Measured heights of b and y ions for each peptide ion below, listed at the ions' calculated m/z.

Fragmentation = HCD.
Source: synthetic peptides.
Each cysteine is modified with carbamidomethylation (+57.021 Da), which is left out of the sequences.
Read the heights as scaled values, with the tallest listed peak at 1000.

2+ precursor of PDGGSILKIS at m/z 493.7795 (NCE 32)
(106.050 196) <y1>
(213.087 814) <b2>
(219.134 752) <y2>
(270.108 289) <b3>
(327.130 474) <b4>
(347.229 649) <y3>
(414.162 351) <b5>
(441.258 495) <b9++>
(460.313 227) <y4>
(527.246 825) <b6>
(640.330 1000) <b7>
(768.425 680) <b8>
(774.472 423) <y8>
(889.499 804) <y9>

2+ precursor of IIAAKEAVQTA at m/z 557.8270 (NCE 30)
(191.103 710) <y2>
(227.175 840) <b2>
(298.213 200) <b3>
(319.161 130) <y3>
(369.250 60) <b4>
(462.779 80) <b9++>
(513.303 70) <b10++>
(626.387 50) <b6>
(697.424 110) <b7>
(746.404 60) <y7>
(796.493 310) <b8>
(817.441 130) <y8>
(888.479 1000) <y9>
(924.551 230) <b9>
(1001.563 90) <y10>

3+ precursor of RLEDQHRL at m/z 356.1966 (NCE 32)
(132.102 70) <y1>
(213.135 450) <y3++>
(270.192 690) <b2>
(288.203 680) <y2>
(399.235 600) <b3>
(425.262 730) <y3>
(514.262 1000) <b4>
(553.320 130) <y4>
(642.321 140) <b5>
(668.347 50) <y5>
(797.390 40) <y6>

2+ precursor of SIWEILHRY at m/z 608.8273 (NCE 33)
(182.081 310) <y1>
(201.123 620) <b2>
(338.182 150) <y2>
(387.203 140) <b3>
(475.241 420) <y3>
(508.769 600) <y7++>
(516.245 150) <b4>
(588.325 710) <y4>
(629.329 60) <b5>
(701.409 750) <y5>
(830.452 900) <y6>
(1016.531 1000) <y7>

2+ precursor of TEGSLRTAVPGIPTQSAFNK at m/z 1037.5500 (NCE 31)
(261.156 154) <y2>
(408.224 192) <y3>
(479.261 77) <y4>
(566.293 115) <y5>
(816.421 115) <b8>
(892.452 731) <y8>
(907.476 38) <b18++>
(915.489 1000) <b9>
(922.505 154) <y18++>
(1069.564 77) <b11>
(1159.611 539) <y11>
(1182.648 923) <b12>
(1380.748 38) <b14>
(1508.807 77) <b15>
(1666.876 38) <b17>

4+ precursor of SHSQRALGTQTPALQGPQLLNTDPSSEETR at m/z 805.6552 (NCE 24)
(225.098 56) <b2>
(403.188 222) <y7++>
(533.773 111) <b10++>
(545.285 56) <b16+++>
(584.297 444) <b11++>
(620.322 222) <b18+++>
(624.789 56) <y11++>
(658.017 444) <b19+++>
(668.342 222) <b13++>
(708.316 56) <y6>
(724.884 278) <b14++>
(767.408 111) <b22+++>
(780.411 111) <b7>
(788.913 611) <b15++>
(793.886 56) <y14++>
(805.369 1000) <y7>
(817.424 444) <b16++>
(822.397 56) <y15++>
(920.396 278) <y8>
(929.980 500) <b18++>
(986.522 333) <b19++>
(1021.443 222) <y9>
(1043.064 167) <b20++>
(1100.085 56) <b21++>
(1135.486 500) <y10>
(1167.587 111) <b11>
(1208.122 111) <b23++>
(1248.570 167) <y11>

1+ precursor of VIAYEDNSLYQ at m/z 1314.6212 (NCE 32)
(147.076 250) <y1>
(213.160 580) <b2>
(284.197 1000) <b3>
(310.140 760) <y2>
(423.224 60) <y3>
(447.260 330) <b4>
(576.303 220) <b5>
(691.330 300) <b6>
(805.373 190) <b7>
(892.405 610) <b8>
(1005.489 80) <b9>

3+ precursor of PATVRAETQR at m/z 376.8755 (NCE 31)
(169.097 40) <b2>
(175.119 100) <y1>
(404.225 40) <y3>
(430.241 40) <y7++>
(480.765 420) <y8++>
(516.283 1000) <y9++>
(533.268 20) <y4>
(604.305 60) <y5>

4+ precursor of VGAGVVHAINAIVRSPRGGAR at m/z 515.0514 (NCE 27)
(157.097 91) <b2>
(228.134 23) <b3>
(285.156 45) <b4>
(384.224 45) <b5>
(479.951 68) <y14+++>
(514.635 23) <b16+++>
(525.638 250) <y15+++>
(558.661 409) <y16+++>
(591.683 68) <y17+++>
(610.690 273) <y18+++>
(634.370 341) <y19+++>
(653.377 1000) <y20+++>

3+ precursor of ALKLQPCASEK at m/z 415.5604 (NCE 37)
(147.113 660) <y1>
(185.128 230) <b2>
(276.155 240) <y2>
(313.223 110) <b3>
(346.158 230) <y6++>
(363.187 570) <y3>
(426.307 340) <b4>
(434.225 680) <y4>
(554.366 210) <b5>
(594.255 630) <y5>
(691.308 1000) <y6>
(932.451 130) <y8>

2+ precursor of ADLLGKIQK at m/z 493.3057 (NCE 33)
(147.113 405) <y1>
(187.071 71) <b2>
(275.171 214) <y2>
(300.155 857) <b3>
(343.732 179) <y6++>
(388.255 322) <y3>
(413.239 24) <b4>
(470.261 24) <b5>
(516.350 131) <y4>
(573.372 1000) <y5>
(598.356 274) <b6>
(686.456 619) <y6>
(711.440 83) <b7>
(839.499 48) <b8>

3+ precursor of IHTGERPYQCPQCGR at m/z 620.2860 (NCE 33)
(175.119 10) <y1>
(251.150 280) <b2>
(309.145 10) <y5++>
(352.198 20) <b3>
(392.171 10) <y3>
(583.247 80) <y9++>
(617.282 80) <y5>
(661.298 40) <y10++>
(725.819 20) <y11++>
(754.330 270) <y12++>
(777.313 30) <y6>
(804.854 1000) <y13++>
(873.383 50) <y14++>
(905.372 10) <y7>
(1165.488 50) <y9>

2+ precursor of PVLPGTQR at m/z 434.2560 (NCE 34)
(175.119 180) <y1>
(197.128 740) <b2>
(279.653 160) <y5++>
(303.178 30) <y2>
(310.213 80) <b3>
(336.195 30) <y6++>
(404.225 10) <y3>
(461.247 70) <y4>
(558.299 1000) <y5>
(671.383 400) <y6>
(693.393 10) <b7>
(770.452 120) <y7>